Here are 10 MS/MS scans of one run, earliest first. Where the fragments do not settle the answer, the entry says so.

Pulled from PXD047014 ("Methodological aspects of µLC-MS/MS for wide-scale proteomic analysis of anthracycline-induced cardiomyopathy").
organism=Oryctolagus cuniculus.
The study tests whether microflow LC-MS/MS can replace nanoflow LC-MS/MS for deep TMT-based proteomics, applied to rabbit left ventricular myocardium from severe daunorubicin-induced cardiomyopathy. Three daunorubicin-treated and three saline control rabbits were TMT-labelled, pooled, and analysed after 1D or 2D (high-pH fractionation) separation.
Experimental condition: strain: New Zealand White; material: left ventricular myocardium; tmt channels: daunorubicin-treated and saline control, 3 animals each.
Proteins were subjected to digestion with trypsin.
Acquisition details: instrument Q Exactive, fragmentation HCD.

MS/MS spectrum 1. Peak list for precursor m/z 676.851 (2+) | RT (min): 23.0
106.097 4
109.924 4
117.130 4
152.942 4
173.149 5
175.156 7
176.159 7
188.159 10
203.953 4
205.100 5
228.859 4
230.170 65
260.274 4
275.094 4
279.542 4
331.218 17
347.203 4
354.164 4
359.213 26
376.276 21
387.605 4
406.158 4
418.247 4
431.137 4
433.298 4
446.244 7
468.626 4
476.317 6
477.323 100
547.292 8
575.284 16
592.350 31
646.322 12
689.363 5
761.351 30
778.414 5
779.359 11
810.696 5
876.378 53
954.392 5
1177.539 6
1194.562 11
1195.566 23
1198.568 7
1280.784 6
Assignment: (tmt)-ESEADN(deam)TK(tmt)
Reliability: confident, 99%
Peak labels: 230.17: whole tag, 331.22: a1, 359.21: b1, 376.28: y1, 418.25: a2, 446.24: b2, 477.32: y2, 547.29: a3, 575.28: b3, 592.35: y3, 646.32: b4, 689.36: y4-H2O, 761.35: b5, 778.41: y5, 876.38: b6

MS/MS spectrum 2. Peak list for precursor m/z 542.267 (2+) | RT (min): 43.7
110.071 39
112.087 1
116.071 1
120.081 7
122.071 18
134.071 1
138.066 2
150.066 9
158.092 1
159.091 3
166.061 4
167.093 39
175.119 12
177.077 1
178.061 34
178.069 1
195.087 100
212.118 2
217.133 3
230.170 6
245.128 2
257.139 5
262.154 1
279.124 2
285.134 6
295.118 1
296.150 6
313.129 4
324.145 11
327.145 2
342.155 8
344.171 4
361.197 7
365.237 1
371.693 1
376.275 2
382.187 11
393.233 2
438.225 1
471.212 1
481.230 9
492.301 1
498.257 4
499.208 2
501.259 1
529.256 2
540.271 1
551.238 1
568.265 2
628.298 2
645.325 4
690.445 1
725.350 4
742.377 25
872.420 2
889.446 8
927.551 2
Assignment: GHFPFHWR
Reliability: confident, 99%
Peak labels: 110.07: imm. H, 112.09: imm. R-NH3, 120.08: imm. F, 158.09: y1-NH3, 159.09: imm. W, 167.09: a2, 175.12: y1, 177.08: b2-H2O, 195.09: b2, 217.13: internal FP-CO, 245.13: internal FP, 257.14: internal HF-CO, 285.13: internal HF, 324.15: b3-H2O, 342.16: b3, 344.17: y2-NH3, 361.20: y2, 371.69: y5 2+, 382.19: internal HFP, 471.21: internal FHW, 481.23: y3-NH3, 498.26: y3, 529.26: internal HFPF, 568.27: b5-H2O, 628.30: y4-NH3, 645.33: y4, 725.35: y5-NH3, 742.38: y5, 872.42: y6-NH3, 889.45: y6

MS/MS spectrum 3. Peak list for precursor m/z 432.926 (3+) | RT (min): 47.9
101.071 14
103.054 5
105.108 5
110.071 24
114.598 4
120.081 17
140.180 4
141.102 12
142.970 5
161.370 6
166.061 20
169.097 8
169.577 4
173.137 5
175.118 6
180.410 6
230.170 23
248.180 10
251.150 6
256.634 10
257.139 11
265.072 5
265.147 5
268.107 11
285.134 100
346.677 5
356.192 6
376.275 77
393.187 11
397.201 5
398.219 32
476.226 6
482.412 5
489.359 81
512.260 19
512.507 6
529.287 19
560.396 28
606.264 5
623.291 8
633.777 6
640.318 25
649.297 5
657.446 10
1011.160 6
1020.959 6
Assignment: FHINQPALK(tmt)
Reliability: confident, 99%
Peak labels: 101.07: imm. Q, 110.07: imm. H, 120.08: imm. F, 141.10: internal PA-CO, 169.10: internal PA, 230.17: whole tag, 251.15: internal HI, 256.63: b4 2+, 257.14: a2, 285.13: b2, 356.19: internal INQ, 376.28: y1, 398.22: b3, 489.36: y2, 512.26: b4, 560.40: y3, 623.29: b5-NH3, 640.32: b5, 657.45: y4

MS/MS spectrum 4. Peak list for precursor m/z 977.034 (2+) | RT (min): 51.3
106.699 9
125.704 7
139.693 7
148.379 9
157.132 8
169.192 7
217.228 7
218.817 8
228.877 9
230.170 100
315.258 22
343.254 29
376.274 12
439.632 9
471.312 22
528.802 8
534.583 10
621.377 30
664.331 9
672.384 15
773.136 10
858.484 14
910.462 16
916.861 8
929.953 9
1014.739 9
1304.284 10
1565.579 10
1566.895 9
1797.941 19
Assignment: (tmt)-LQGSGVSLASSDSGTK(tmt) isolated at M+1
Reliability: probable, 85%
Not ruled out: something unlisted (unlikely, 15%)
Peak labels: 230.17: whole tag, 315.26: a1, 343.25: b1, 376.27: y1, 471.31: b2, 621.38: y4, 672.38: b5, 858.48: b7, 910.46: y7

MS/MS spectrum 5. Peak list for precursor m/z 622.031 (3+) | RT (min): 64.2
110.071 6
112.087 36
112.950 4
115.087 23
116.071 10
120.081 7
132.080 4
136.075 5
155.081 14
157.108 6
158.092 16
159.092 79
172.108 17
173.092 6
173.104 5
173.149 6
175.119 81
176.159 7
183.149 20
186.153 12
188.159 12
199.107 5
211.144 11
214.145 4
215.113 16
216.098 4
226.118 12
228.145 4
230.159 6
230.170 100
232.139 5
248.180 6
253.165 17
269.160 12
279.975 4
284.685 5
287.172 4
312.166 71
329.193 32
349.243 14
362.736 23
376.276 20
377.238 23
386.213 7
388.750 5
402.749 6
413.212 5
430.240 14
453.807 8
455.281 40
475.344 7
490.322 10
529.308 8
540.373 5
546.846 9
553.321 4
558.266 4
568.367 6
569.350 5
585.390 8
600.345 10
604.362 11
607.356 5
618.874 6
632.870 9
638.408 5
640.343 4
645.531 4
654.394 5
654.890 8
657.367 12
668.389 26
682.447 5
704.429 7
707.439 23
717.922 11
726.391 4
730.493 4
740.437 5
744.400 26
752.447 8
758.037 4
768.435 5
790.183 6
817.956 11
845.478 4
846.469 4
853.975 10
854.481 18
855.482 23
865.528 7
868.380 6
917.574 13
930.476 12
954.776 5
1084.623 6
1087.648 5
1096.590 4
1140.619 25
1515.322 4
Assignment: (tmt)-PQLRPLWSGAVTPGR
Reliability: confident, 99%
Peak labels: 112.09: imm. R-NH3, 155.08: internal PG, 157.11: y1-H2O, 158.09: y1-NH3, 159.09: imm. W, 175.12: y1, 183.15: internal PL-CO, 199.11: internal TP, 211.14: internal PL, 215.11: y2-NH3, 216.10: internal SGA, 230.17: whole tag, 232.14: y2, 312.17: y3-NH3, 329.19: y3, 362.74: b4 2+, 402.75: b5-NH3 2+, 413.21: y4-NH3, 430.24: y4, 455.28: b2, 529.31: y5, 540.37: a3, 553.32: internal RPLW, 568.37: b3, 600.35: y6, 604.36: b8 2+, 632.87: b9 2+, 640.34: y7-NH3, 657.37: y7, 668.39: b10 2+, 707.44: b4-NH3, 717.92: b11 2+, 726.39: y8-H2O, 744.40: y8, 845.48: b14 2+, 917.57: b6-NH3, 930.48: y9, 1140.62: y11

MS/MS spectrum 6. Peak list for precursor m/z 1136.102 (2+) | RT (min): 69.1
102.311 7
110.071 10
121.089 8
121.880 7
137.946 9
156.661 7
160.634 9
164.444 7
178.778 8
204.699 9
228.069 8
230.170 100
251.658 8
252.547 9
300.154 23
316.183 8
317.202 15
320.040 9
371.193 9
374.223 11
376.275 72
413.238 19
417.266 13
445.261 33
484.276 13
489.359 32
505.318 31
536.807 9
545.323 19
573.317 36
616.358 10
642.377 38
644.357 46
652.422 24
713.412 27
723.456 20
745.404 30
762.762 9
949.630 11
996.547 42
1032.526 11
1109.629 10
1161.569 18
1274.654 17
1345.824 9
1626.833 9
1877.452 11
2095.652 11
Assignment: (tmt)-SGAQATWTELPWAHEK(tmt) isolated at M+1
Reliability: confident, 99%
Peak labels: 110.07: imm. H, 230.17: whole tag, 317.20: b1, 374.22: b2, 376.28: y1, 417.27: a3, 445.26: b3, 505.32: y2, 545.32: a4, 573.32: b4, 616.36: a5, 642.38: y3, 644.36: b5, 713.41: y4, 745.40: b6, 996.55: y6, 1032.53: b8, 1109.63: y7, 1161.57: b9, 1274.65: b10, 1626.83: y11

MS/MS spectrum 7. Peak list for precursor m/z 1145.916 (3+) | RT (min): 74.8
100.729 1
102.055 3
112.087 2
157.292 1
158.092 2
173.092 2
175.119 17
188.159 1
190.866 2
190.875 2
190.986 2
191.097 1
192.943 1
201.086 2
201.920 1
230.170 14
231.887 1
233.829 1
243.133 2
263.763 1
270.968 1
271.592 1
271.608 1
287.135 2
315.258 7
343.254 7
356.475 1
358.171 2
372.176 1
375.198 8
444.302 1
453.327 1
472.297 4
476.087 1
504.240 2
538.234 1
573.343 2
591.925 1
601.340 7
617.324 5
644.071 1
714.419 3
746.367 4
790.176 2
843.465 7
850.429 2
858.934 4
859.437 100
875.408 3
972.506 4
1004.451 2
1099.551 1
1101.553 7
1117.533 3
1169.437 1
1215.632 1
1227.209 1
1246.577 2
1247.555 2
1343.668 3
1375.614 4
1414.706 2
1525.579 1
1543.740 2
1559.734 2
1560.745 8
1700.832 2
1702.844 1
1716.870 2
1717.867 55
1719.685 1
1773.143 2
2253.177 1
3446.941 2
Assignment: no confident match

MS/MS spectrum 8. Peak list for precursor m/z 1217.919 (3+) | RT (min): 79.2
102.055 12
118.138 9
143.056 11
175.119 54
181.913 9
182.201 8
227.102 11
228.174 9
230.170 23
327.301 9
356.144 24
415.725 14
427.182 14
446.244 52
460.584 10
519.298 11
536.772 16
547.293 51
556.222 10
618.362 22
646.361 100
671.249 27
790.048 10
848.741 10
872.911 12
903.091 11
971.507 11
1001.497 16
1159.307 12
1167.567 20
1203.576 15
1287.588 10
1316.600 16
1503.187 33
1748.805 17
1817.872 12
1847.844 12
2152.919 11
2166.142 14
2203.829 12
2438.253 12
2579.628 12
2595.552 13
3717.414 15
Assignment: (tmt)-TDTVPEEAEDAAATISATETLSEEEQEELRR isolated at M+2
Reliability: probable, 90%
Peak labels: 102.06: imm. E, 175.12: y1, 227.10: internal PE, 230.17: whole tag, 356.14: internal PEE, 415.73: y6 2+, 427.18: internal PEEA, 446.24: b2, 519.30: a3, 547.29: b3, 556.22: internal PEEAE, 618.36: a4, 646.36: b4, 671.25: internal PEEAED, 1001.50: b7, 1167.57: y21 2+, 1287.59: y10-NH3, 1316.60: b10, 1748.81: y14

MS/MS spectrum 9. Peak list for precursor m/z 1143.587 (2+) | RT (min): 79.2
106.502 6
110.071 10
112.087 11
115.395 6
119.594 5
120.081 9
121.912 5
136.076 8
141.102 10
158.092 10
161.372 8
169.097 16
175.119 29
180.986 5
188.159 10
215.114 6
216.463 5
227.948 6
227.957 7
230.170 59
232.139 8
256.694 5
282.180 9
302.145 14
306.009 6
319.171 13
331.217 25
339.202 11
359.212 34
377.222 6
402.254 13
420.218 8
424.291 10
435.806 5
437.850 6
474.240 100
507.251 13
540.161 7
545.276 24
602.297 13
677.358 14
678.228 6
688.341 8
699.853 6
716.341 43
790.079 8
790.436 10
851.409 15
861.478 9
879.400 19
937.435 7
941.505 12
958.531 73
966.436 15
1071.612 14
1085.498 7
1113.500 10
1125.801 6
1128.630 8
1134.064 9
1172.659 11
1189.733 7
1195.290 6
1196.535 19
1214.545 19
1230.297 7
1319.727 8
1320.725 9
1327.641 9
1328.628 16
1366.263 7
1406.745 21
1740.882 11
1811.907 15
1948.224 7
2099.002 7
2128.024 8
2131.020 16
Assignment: (tmt)-EDAGNYSFTIPALGLSTSGR isolated at M+1
Reliability: confident, 99%
Peak labels: 112.09: imm. R-NH3, 120.08: imm. F, 136.08: imm. Y, 141.10: internal PA-CO, 158.09: y1-NH3, 169.10: internal PA, 175.12: y1, 215.11: y2-NH3, 230.17: whole tag, 232.14: y2, 282.18: internal IPA, 302.15: y3-NH3, 319.17: y3, 331.22: a1, 339.20: internal PALG, 359.21: b1, 420.22: y4, 474.24: b2, 507.25: y5, 545.28: b3, 602.30: b4, 677.36: y7, 688.34: a5, 716.34: b5, 790.44: y8, 851.41: a6, 861.48: y9, 879.40: b6, 941.51: y10-NH3, 958.53: y10, 966.44: b7, 1071.61: y11, 1113.50: b8, 1134.06: prec-H2O 2+, 1172.66: y12, 1196.54: b9-H2O, 1214.55: b9, 1319.73: y13, 1320.73: y13 isotope, 1327.64: b10, 1406.75: y14, 1740.88: y17, 1811.91: y18

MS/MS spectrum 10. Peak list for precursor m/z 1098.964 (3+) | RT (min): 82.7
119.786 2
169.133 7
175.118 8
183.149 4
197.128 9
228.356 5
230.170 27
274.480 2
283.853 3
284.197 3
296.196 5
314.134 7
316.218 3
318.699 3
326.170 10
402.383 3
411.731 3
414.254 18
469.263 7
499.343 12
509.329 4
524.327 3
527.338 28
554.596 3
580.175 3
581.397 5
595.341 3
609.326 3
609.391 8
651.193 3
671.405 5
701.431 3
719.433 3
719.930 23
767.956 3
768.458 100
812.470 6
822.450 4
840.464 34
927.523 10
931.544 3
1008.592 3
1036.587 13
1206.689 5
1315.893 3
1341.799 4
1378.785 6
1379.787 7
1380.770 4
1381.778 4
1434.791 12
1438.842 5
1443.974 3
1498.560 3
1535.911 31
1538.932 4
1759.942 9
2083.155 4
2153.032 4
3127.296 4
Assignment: (tmt)-PSLPSEPVVALDPIDPPGK(tmt)PEVINVTR
Reliability: probable, 90%
Peak labels: 169.13: internal PV-CO, 175.12: y1, 197.13: internal PV, 230.17: whole tag, 284.20: internal VAL, 296.20: internal PVV, 314.13: internal PSE, 326.17: internal EPV, 414.25: b2, 499.34: a3, 509.33: b3-H2O, 527.34: b3, 595.34: internal PVVALD, 609.33: internal PSEPVV, 609.39: internal PPGK(tmt), 671.41: y10 2+, 701.43: y6, 719.93: y11 2+, 768.46: y12 2+, 812.47: a6, 822.45: b6-H2O, 840.46: b6, 927.52: y8, 1008.59: a8, 1036.59: b8, 1206.69: b10, 1341.80: y10, 1434.79: b12, 1438.84: y11, 1535.91: y12